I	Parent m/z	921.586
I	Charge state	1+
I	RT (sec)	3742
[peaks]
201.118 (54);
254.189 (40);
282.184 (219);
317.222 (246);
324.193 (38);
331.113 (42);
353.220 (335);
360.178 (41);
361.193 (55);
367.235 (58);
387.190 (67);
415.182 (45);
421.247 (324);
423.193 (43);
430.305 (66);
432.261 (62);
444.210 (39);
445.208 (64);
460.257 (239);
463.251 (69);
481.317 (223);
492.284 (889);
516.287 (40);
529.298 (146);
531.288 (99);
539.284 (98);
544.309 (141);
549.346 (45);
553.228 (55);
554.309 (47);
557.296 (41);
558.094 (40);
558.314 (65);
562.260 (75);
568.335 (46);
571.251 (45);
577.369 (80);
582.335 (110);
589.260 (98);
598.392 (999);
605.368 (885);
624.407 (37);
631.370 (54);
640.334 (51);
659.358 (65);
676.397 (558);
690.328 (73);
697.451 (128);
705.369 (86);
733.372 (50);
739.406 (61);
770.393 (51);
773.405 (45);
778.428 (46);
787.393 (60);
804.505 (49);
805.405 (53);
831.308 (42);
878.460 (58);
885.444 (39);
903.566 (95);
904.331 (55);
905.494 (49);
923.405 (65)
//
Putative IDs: {"(pyro)-QLVPALAKV": "99%"}
Modified residues: cyclisation to pyroglutamate on the N-terminus; Formula: C44H76N10O11; Monoisotopic mass: 920.5695 Da; Explained intensity: 62%; From protein: Protein phosphatase EYA3 (EYA3, Q99504); Residues: 485-493; Measured neutral mass: 920.579 Da
Ions assigned: 317.222 [y3 +AKV] | 430.305 [y4 +L] | 598.392 [y6 +PA] | 697.451 [y7 +V] | 324.193 [b3 +(pyro)-QLV] | 421.247 [b4 +P] | 492.284 [b5 +A] | 605.368 [b6 +L] | 676.397 [b7 +A] | 804.505 [b8 +K] | 577.369 [a6] | 903.566 [p-H2O] | 282.184 [int(PAL)] | 353.220 [int(PALA)] | 481.317 [int(PALAK)]

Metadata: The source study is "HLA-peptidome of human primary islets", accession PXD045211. The biological material was derived from Homo sapiens. Experimental condition: material: pancreatic islets; clinical group: non-diabetic donor; treatment: none (untreated); extract: HLA class I-bound peptides (W6/32 immunoprecipitation). The analysis was done without digesting the sample with a protease. The experiment used timsTOF SCP as its mass spectrometer.